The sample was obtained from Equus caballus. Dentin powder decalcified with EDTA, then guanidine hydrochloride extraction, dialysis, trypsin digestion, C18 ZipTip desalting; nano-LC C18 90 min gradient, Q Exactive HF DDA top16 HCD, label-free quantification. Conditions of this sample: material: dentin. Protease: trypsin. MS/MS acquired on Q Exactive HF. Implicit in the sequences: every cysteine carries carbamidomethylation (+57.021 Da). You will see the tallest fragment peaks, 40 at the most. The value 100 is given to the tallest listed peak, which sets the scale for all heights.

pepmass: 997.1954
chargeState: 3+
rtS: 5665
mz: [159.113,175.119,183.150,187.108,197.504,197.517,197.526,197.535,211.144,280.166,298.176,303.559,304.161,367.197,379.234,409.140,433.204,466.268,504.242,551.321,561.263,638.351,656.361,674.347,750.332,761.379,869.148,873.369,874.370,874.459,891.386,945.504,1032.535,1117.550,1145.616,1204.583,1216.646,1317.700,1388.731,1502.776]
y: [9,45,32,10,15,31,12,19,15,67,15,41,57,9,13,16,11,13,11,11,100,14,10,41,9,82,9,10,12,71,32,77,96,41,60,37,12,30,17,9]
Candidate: SSM(+15.99)SPTANVLLSPLSVATALSALSLGAEQ(+0.98)R picked at isotope +1
Assignment confidence: good
Modified residues: oxidation on M3 and deamidation on Q29
Elemental formula: C127H218N34O46S
Calculated monoisotopic mass: 2987.5485 Da
Intensity explained: 82%
Observed mass: 2988.564 Da (M+1 peak)
Ions assigned:
* 175.119 = y1 +R
* 304.161 = y2 +Q(+0.98)
* 433.204 = y3 +E
* 504.242 = y4 +A
* 561.263 = y5 +G
* 674.347 = y6 +L
* 761.379 = y7 +S
* 874.459 = y8 +L
* 945.504 = y9 +A
* 1032.535 = y10 +S
* 1145.616 = y11 +L
* 1216.646 = y12 +A
* 1317.700 = y13 +T
* 1388.731 = y14 +A
* 409.140 = b4
* 891.386 = b9
* 1117.550 = b11 +LL
* 1204.583 = b12 +S
* 873.369 = b9-H2O
* 874.370 = b9-NH3
* 159.113 = int. SV-CO
* 183.150 = int. PL-CO
* 187.108 = int. SV
* 211.144 = int. PL
* 280.166 = int. LSP-H2O
* 298.176 = int. LSP